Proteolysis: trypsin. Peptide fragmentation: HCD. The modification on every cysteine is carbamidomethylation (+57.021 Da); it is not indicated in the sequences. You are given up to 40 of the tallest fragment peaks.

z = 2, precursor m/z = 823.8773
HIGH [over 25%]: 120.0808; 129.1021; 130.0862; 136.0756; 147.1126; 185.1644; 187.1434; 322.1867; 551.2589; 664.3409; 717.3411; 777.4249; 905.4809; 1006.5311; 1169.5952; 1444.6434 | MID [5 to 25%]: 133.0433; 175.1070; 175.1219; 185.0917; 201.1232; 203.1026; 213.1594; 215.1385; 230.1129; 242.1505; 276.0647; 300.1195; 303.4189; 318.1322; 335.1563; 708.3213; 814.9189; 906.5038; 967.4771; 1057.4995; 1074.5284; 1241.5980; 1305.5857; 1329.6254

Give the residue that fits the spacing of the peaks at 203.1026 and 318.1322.
The observed gap, 115.0296, agrees with the residue mass of aspartate (D), 115.0269.

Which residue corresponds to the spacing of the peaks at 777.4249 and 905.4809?
The peaks are 128.0560 apart, matching glutamine (Q) with residue mass 128.0586.

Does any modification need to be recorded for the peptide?
None to report.

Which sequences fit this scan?
TTDCYTQILNDFR (99%)

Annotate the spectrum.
[(322.19, "y2"), (551.26, "y4"), (664.34, "y5"), (777.42, "y6"), (905.48, "y7"), (1006.53, "y8"), (1169.60, "y9"), (1329.63, "y10"), (1444.64, "y11"), (203.10, "b2"), (318.13, "b3"), (185.09, "b2-H2O"), (300.12, "b3-H2O"), (175.11, "a2"), (230.11, "int TQ"), (242.15, "int QI"), (276.06, "int DC"), (120.08, "imm. F"), (133.04, "imm. C(cam)"), (136.08, "imm. Y")]

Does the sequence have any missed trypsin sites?
It has none.

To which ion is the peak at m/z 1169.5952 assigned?
What appears at m/z 1169.5952 is y9, namely the last 9 residues (YTQILNDFR), charge 1+.

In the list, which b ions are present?
b2 and b3.